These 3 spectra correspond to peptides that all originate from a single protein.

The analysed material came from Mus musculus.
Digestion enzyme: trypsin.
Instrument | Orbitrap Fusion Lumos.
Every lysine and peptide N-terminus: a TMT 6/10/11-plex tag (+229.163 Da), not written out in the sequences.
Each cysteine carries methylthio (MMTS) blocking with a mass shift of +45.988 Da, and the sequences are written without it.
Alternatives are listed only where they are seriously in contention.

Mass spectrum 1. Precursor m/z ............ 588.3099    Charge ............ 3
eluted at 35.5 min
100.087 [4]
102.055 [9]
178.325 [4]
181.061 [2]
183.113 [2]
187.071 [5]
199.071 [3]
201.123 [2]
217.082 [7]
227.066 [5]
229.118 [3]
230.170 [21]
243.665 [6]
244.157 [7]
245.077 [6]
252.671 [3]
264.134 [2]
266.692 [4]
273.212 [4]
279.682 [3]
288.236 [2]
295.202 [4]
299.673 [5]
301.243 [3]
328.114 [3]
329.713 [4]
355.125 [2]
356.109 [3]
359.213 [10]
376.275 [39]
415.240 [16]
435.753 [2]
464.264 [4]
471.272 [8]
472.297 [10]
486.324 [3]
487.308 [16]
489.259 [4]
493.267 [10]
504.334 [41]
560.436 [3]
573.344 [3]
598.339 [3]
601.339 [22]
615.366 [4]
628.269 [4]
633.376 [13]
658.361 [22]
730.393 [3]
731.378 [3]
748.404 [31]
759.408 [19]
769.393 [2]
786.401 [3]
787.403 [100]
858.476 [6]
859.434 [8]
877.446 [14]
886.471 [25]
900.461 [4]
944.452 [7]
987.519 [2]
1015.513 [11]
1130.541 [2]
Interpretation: ELEGEVES(+27.99)EQK
How sure: 0.90
Assigned peaks: 376.275 = y1, 504.334 = y2, 252.671 = y2++, 633.376 = y3, 748.404 = y4, 877.446 = y5, 359.213 = b1, 472.297 = b2, 601.339 = b3, 658.361 = b4, 787.403 = b5, 886.471 = b6, 1015.513 = b7, 1130.541 = b8, 486.324 = y2-H2O, 487.308 = y2-NH3, 244.157 = y2-NH3++, 615.366 = y3-H2O, 730.393 = y4-H2O, 731.378 = y4-NH3, 859.434 = y5-H2O, 769.393 = b5-H2O, 573.344 = a3, 759.408 = a5, 858.476 = a6, 987.519 = a7, 187.071 = int(EG), 201.123 = int(EV-CO), 217.082 = int(ES(+27.99)-CO), 227.066 = int(ES(+27.99)-H2O), 229.118 = int(EV), 245.077 = int(ES(+27.99)), 102.055 = imm(E), 230.170 = whole tag

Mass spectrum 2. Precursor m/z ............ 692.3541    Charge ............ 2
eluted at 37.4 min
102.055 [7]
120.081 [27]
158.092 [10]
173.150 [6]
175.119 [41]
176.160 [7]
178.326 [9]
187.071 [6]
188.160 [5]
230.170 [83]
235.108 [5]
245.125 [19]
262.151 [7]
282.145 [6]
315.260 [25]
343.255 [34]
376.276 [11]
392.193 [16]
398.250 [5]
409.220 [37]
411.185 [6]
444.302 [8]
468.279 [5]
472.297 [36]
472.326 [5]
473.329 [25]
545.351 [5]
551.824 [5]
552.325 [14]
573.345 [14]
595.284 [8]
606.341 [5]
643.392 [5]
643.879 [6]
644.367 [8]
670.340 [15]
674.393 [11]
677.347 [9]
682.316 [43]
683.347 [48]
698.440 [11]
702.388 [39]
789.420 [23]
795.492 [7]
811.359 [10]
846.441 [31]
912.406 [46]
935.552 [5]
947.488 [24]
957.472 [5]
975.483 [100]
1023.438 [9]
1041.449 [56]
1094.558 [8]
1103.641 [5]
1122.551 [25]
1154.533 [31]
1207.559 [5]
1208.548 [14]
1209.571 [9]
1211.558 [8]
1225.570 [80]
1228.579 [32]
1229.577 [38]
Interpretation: LQ(+0.98)TESGEFSR
How sure: 0.99
Assigned peaks: 175.119 = y1, 262.151 = y2, 409.220 = y3, 595.284 = y5, 682.316 = y6, 811.359 = y7, 912.406 = y8, 1041.449 = y9, 343.255 = b1, 472.297 = b2, 573.345 = b3, 702.388 = b4, 789.420 = b5, 846.441 = b6, 975.483 = b7, 1122.551 = b8, 158.092 = y1-NH3, 245.125 = y2-NH3, 392.193 = y3-NH3, 1023.438 = y9-H2O, 957.472 = b7-H2O, 315.260 = a1, 444.302 = a2, 545.351 = a3, 674.393 = a4, 947.488 = a7, 1094.558 = a8, 683.347 = prec-H2O++, 187.071 = int(GE), 235.108 = int(FS), 102.055 = imm(E), 120.081 = imm(F), 230.170 = whole tag

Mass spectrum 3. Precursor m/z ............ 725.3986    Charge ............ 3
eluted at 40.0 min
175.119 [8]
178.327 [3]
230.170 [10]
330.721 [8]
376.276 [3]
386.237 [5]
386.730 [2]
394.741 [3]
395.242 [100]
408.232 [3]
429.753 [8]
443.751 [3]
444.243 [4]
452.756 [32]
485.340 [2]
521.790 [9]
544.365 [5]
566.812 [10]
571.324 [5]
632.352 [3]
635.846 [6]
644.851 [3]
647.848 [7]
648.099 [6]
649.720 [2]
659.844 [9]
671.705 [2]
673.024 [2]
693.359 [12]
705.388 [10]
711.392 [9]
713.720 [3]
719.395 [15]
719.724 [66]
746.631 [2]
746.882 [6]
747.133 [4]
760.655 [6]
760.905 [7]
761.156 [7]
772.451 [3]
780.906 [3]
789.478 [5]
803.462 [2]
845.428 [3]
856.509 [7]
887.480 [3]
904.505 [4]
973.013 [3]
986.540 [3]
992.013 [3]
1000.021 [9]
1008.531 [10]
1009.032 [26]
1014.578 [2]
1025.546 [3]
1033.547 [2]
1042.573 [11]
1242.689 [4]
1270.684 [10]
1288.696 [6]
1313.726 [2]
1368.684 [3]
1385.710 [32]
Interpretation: VRELEGEVES(+27.99)EQKR
How sure: 0.90
Assigned peaks: 175.119 = y1, 330.721 = y3++, 789.478 = y4, 395.242 = y4++, 904.505 = y5, 452.756 = y5++, 1033.547 = y6, 566.812 = y7++, 659.844 = y9++, 780.906 = y11++, 845.428 = y12++, 485.340 = b2, 856.509 = b5, 1042.573 = b7, 521.790 = b7++, 571.324 = b8++, 1270.684 = b9, 635.846 = b9++, 1385.710 = b10, 693.359 = b10++, 772.451 = y4-NH3, 386.237 = y4-H2O++, 386.730 = y4-NH3++, 887.480 = y5-NH3, 443.751 = y5-H2O++, 444.243 = y5-NH3++, 1025.546 = b7-NH3, 1368.684 = b10-NH3, 1014.578 = a7, 1242.689 = a9, 719.395 = prec-H2O+++, 719.724 = prec-NH3+++, 230.170 = whole tag

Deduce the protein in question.
Myosin-2 (Myh2, G3UW82).